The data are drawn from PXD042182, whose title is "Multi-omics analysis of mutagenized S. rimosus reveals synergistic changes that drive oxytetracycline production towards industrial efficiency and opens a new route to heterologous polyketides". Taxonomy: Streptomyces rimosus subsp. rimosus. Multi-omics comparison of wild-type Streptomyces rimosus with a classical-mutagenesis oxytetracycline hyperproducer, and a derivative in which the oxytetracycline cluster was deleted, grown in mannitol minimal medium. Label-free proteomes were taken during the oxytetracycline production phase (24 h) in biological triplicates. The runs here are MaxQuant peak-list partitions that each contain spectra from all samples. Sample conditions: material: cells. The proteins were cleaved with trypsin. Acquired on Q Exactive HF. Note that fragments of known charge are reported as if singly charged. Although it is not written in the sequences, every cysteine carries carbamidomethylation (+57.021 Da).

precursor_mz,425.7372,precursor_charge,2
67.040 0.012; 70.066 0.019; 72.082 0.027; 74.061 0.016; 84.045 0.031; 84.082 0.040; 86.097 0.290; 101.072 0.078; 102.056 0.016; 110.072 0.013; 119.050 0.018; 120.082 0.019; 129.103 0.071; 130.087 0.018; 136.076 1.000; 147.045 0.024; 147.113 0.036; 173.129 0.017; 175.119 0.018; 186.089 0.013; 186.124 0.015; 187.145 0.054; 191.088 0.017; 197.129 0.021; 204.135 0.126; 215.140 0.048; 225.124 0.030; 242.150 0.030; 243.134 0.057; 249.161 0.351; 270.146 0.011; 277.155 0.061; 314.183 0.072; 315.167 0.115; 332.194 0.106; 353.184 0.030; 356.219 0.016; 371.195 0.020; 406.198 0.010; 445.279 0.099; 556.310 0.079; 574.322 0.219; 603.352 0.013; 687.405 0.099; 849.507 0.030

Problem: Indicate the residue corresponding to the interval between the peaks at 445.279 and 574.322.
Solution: The spacing comes out at 129.043. That corresponds to glutamate (E), residue mass 129.043.

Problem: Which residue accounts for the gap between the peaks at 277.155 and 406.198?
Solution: The step is 129.043; glutamate (E) has residue mass 129.043 and matches it.

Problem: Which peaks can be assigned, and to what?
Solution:
84.05: imm(E-H2O)
84.08: imm(K-NH3)
86.10: imm(L/I)
101.07: imm(Q)
102.06: imm(E)
129.10: y1-H2O
130.09: y1-NH3
136.08: imm(Y)
147.11: y1
186.09: internal QG
186.12: y2-H2O
204.14: y2
215.14: internal LE-CO
225.12: internal LE-H2O
242.15: internal IQ
243.13: internal LE
249.16: a2
277.16: b2
314.18: y3-H2O
315.17: y3-NH3
332.19: y3
353.18: internal EIQ-H2O
356.22: internal LEI
371.20: internal EIQ
406.20: b3
445.28: y4
556.31: y5-H2O
574.32: y5
687.41: y6

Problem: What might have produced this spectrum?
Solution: YLEIQGK
Estimated confidence: 0.99

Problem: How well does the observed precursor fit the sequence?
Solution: Taking 425.7371 as the calculated m/z, the error equals +0.3 ppm.

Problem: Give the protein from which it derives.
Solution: Trigger factor (tig, A0ABY3ZBJ6), residues 329 to 335.